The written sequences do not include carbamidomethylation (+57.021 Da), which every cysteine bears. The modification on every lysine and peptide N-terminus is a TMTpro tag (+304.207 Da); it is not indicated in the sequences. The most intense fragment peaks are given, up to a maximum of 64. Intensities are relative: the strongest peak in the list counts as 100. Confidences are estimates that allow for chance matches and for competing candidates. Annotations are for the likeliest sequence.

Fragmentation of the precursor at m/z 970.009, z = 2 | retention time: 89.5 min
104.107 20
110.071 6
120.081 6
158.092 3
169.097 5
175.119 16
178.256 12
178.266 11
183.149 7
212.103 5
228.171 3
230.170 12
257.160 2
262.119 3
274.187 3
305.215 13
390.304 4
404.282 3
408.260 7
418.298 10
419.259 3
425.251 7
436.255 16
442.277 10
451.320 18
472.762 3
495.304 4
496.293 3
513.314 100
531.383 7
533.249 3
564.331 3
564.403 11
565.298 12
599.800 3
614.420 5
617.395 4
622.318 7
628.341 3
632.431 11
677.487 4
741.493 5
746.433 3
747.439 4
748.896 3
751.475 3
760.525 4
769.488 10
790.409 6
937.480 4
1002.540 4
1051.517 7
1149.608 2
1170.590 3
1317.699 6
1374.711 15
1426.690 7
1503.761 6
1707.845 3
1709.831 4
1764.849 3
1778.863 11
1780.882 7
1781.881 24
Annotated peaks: y1 = 175.119; y2 = 274.187; y4 = 442.277; y5 = 513.314; y6 = 628.341; y9 = 1002.540; y10 = 1149.608; y12 = 1317.699; y13 = 1374.711; y14 = 1503.761; b1 = 436.255; b2 = 565.298; b3 = 622.318; b5 = 790.409; b6 = 937.480; b7 = 1051.517; b10 = 1426.690; y1-NH3 = 158.092; y2-NH3 = 257.160; y4-NH3 = 425.251; y5-NH3 = 496.293; a1 = 408.260; int PA = 169.097; int FN = 262.119; imm F = 120.081; intact tag = 305.215
Candidates, best first:
#1 MEGPAFNFLDAPAVR, probability 99%
Modifications: only the fixed ones | Formula: C82[13C]7H136N20[15N]2O24S | Calculated monoisotopic mass: 1937.9994 Da | Intensity explained: 52% | Cleavages seen: 11 of 14 | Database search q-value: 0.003 | From protein: Pyruvate dehydrogenase E1 component subunit beta, mitochondrial (Pdhb, Q9D051) | Protein's organism: Mus musculus | Specificity: one end was not made by the enzyme

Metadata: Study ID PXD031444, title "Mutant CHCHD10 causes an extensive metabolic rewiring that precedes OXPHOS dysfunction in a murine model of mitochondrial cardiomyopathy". Derived from Mus musculus. Experimental condition: material: heart. Digestion: trypsin. Instrument: Orbitrap Fusion Lumos (fragmentation by HCD).